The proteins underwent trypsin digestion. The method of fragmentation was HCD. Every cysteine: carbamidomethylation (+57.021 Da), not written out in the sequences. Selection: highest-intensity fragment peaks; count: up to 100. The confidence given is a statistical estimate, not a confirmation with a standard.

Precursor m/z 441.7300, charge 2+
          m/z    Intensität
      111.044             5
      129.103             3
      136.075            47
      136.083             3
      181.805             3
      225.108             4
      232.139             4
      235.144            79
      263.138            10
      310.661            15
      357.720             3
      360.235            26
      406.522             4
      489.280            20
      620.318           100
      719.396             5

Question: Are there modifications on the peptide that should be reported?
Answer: None.

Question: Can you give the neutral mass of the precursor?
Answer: 881.445 Da, obtained as 2 × (m/z − 1.00728).

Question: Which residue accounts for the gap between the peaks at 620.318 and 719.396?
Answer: The gap equals 99.078 and corresponds to valine (V), which has a residue mass of 99.068.

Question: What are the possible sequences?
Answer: YVMEKGR, very strong, 99%

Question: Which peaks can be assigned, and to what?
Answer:
- 232.139: y(2)
- 360.235: y(3)
- 489.280: y(4)
- 620.318: y(5)
- 310.661: y(5)²⁺
- 719.396: y(6)
- 263.138: b(2)
- 235.144: a(2)
- 136.075: Y immonium